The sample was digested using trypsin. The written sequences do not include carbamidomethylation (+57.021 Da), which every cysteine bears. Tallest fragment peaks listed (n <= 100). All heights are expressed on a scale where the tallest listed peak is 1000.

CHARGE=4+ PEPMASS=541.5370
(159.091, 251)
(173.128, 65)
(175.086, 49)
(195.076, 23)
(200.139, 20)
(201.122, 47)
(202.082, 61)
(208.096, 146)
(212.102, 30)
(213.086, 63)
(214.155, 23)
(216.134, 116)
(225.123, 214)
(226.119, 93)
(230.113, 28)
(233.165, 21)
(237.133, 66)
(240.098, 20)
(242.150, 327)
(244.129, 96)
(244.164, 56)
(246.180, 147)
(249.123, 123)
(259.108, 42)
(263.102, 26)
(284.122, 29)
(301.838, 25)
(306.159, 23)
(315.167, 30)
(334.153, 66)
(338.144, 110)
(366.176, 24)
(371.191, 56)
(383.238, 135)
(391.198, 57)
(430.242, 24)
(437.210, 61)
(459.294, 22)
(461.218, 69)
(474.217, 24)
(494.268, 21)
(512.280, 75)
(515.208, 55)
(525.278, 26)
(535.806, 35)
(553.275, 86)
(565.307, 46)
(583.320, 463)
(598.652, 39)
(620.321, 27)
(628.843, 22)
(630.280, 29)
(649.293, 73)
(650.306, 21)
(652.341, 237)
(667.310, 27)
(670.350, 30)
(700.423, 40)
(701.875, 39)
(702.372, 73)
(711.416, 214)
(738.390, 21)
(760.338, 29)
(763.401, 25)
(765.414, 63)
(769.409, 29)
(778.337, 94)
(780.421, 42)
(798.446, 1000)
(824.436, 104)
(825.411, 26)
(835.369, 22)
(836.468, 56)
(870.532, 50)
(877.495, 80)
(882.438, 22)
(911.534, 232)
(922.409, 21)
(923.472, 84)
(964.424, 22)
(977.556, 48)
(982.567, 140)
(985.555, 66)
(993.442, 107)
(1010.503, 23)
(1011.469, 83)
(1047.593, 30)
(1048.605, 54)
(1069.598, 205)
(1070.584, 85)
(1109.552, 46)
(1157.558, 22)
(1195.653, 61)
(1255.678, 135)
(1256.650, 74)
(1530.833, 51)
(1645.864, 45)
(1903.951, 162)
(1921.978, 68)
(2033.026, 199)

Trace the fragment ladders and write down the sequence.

At charge 4+, a precursor m/z of 541.5370 gives a neutral mass of 2162.119 Da.

The y-ion series, read from the C-terminus, with a start of 19.018 (water plus a proton):
y2 246.180: +227.162 = a gap that could be K + V
y3 383.238: +137.058 = H
y4 512.280: +129.042 = E
y5 583.320: +71.040 = A
y6 711.416: +128.096 = K
y7 798.446: +87.030 = S
y8 911.534: +113.088 = L/I
y9 982.567: +71.033 = A
y10 1069.598: +87.031 = S
y11 1255.678: +186.080 = W
y13 1530.833: +275.155 = a gap that could be F + K
y14 1645.864: +115.031 = D
y16 1921.978: +276.114 = a gap that could be E + F
Between the last y ion and the whole peptide (MH+): 241.15 = a gap that could be L/I + Q

b series | from N-terminus | start H+ (1.007):
b2 242.150: +241.143 = a gap that could be L/I + Q
b3 371.191: +129.041 = E

Given the precursor mass, the b ion at 371.191 and the y ion at 1645.864 break bonds that are 147.08 apart: F

The steps fix (241.143 Da)EFD(275.155 Da)WSALSKAEH(227.162 Da), where a mass stands for residues that they leave open. Each L may be isoleucine.

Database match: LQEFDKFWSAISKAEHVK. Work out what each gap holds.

241.143 Da is LQ, whose residues add up to 241.143.
275.155 Da is KF, whose residues add up to 275.163.
227.162 Da is VK, whose residues add up to 227.163.
Total: 2162.116 Da calculated, 2162.119 Da from the precursor.

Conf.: 99%
Interpreted peaks:
ion	m/z
Imm-W	159.09
internal-IS-CO	173.13
internal-KA	200.14
internal-IS	201.12
a(2)	214.16
internal-SK	216.13
b(2)-NH3	225.12
internal-HV	237.13
b(2)	242.15
internal-DK	244.13
y(2)	246.18
internal-FD	263.10
internal-FW-CO	306.16
internal-FW	334.15
internal-AEH	338.14
internal-EHV	366.18
b(3)	371.19
y(3)	383.24
internal-FDK	391.20
internal-AEHV	437.21
y(4)-H2O	494.27
y(4)	512.28
y(5)-H2O	565.31
y(5)	583.32
y(12)++	701.88
y(6)	711.42
y(7)	798.45
b(15)-NH3++	882.44
y(8)	911.53
y(9)	982.57
y(10)	1069.60
y(11)	1255.68
y(13)	1530.83
y(14)	1645.86
y(16)-H2O	1903.95
y(16)	1921.98
y(17)-NH3	2033.03